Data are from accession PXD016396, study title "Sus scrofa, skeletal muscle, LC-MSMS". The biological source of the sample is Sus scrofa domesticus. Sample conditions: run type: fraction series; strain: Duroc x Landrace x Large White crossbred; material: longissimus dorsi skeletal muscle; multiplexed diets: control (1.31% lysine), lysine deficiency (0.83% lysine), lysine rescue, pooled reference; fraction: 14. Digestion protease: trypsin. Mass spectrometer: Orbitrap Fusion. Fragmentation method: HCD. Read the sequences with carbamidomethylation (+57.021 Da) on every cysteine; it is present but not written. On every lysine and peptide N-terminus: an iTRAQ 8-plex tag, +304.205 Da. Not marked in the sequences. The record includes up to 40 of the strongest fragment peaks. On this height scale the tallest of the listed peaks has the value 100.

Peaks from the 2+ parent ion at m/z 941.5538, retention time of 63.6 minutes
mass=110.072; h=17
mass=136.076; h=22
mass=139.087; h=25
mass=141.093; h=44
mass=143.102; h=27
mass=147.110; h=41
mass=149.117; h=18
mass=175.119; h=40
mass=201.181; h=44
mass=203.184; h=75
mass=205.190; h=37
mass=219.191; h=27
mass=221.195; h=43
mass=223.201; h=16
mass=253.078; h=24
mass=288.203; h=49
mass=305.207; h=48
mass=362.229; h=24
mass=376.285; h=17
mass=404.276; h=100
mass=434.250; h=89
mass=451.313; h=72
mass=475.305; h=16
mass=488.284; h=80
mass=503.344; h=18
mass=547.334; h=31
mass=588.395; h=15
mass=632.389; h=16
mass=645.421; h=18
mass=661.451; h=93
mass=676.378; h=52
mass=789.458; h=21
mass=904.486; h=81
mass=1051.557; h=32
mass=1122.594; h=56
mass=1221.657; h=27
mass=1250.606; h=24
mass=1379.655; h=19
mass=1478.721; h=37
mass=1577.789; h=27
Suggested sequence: EIELDFAVPLK - 99%
Mods: only the fixed ones | Formula: C74[13C]14H144N18[15N]2O24 | Precursor mass error: -7.6 ppm | Intensity explained: 36% | Measured neutral mass: 1881.093 Da | Order not fixed by the main ion series: P9-L10
Assigned peaks: 451.313 = y1, 661.451 = y3, 434.250 = b1, 547.334 = b2, 676.378 = b3, 789.458 = b4, 904.486 = b5, 1051.557 = b6, 1122.594 = b7, 1221.657 = b8